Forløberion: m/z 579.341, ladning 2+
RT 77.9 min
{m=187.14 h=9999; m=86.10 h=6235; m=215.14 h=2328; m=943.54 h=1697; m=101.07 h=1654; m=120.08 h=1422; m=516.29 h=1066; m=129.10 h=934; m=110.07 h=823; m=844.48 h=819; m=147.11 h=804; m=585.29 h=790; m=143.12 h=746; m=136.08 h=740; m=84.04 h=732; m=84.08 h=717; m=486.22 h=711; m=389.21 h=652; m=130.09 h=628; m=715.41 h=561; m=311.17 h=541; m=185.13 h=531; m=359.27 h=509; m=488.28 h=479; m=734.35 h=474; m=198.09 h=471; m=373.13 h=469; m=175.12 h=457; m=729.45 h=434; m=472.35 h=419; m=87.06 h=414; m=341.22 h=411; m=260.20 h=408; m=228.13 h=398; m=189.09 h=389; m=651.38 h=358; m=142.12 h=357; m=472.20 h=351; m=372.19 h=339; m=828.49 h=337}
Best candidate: TIVDEQLVLK
Estimated confidence: 99%
Molecular formula: C52H92N12O17
Explained intensity: 71%
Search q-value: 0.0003
Species: Dicentrarchus labrax
Measured neutral mass: 1156.667 Da
Order taken from the database: T1-I2, E5-Q6
What each peak is: immonium E-H2O (84.04), immonium K-NH3 (84.08), immonium L/I (86.10), immonium Q (101.07), y1-H2O+ (129.10), y1-NH3+ (130.09), y1+ (147.11), a2+ (187.14), b2+ (215.14), y2+ (260.20), internal-QLV (341.22), y3+ (359.27), internal-DEQ (373.13), internal-VDEQ (472.20), y4+ (472.35), internal-DEQL (486.22), y6+ (729.45), y7+ (844.48), y8+ (943.54)

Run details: Material from Dicentrarchus labrax was analysed. Sample conditions: material: liver; time: 85 days of feeding. Cleaved with trypsin. Which instrument? Q Exactive.